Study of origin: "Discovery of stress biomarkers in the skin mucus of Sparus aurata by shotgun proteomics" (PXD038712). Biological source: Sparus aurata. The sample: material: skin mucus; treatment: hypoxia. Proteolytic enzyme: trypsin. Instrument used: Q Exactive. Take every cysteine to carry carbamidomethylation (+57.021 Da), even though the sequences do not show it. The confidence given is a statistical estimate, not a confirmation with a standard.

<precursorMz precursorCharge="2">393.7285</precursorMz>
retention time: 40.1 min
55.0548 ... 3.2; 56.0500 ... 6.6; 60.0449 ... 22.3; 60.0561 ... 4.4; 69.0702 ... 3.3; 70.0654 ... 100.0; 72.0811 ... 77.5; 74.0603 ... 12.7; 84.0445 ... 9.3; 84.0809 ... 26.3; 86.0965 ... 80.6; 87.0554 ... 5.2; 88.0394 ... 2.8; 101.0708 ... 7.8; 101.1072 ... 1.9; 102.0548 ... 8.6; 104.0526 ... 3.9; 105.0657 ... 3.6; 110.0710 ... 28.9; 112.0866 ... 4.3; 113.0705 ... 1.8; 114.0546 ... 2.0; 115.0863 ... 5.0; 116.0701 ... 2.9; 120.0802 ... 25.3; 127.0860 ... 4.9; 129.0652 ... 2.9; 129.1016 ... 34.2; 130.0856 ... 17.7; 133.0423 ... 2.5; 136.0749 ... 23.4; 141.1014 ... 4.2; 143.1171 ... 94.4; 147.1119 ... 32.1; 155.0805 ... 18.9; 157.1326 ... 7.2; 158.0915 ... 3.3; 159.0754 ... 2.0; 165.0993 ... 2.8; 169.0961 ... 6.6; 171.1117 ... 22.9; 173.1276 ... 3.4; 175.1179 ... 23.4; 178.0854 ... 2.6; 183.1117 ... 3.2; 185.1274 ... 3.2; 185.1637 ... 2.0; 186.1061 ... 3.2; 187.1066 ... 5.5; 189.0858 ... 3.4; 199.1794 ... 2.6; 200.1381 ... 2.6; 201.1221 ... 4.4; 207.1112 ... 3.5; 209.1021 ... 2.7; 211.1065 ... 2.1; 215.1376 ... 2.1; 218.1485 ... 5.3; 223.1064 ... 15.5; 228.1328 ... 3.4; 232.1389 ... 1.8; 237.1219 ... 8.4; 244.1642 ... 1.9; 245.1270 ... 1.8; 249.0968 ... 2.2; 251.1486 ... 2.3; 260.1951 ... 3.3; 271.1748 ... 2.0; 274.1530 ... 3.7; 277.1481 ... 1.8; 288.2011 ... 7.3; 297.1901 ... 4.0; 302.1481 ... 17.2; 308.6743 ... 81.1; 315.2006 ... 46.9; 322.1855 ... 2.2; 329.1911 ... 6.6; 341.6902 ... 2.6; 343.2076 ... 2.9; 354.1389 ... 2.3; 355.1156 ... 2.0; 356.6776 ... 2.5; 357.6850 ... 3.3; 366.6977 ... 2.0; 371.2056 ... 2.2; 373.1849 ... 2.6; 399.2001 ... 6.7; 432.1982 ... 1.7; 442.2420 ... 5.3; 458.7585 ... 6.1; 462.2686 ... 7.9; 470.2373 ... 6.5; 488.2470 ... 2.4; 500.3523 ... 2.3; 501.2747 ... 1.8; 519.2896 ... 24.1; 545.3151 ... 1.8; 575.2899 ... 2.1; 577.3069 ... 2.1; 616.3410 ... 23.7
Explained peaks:
147.11	y1+
218.15	y2+
315.20	y3+
462.27	y4+
519.29	y5+
616.34	y6+
308.67	y6++
171.11	b2+
129.10	y1-H2O+
130.09	y1-NH3+
200.14	y2-H2O+
201.12	y2-NH3+
297.19	y3-H2O+
143.12	a2+
127.09	int(PG-CO)
141.10	int(PA-CO)
155.08	int(PG)
169.10	int(PA)
245.13	int(FP)
302.15	int(PGF)
373.18	int(GFPA)
399.20	int(PGFP)
470.24	int(PGFPA)
70.07	imm P
72.08	imm V
84.08	imm K-NH3
101.11	imm K
120.08	imm F
Best match: AVPGFPAK
Conf.: 99%
Mods: none; Elemental formula: C38H59N9O9; Monoisotopic mass: 785.4436 Da; Precursor error: -1.4 ppm; Matched intensity: 62%; Cleavages seen: 6 of 7; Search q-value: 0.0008; Order taken from the database: A1-V2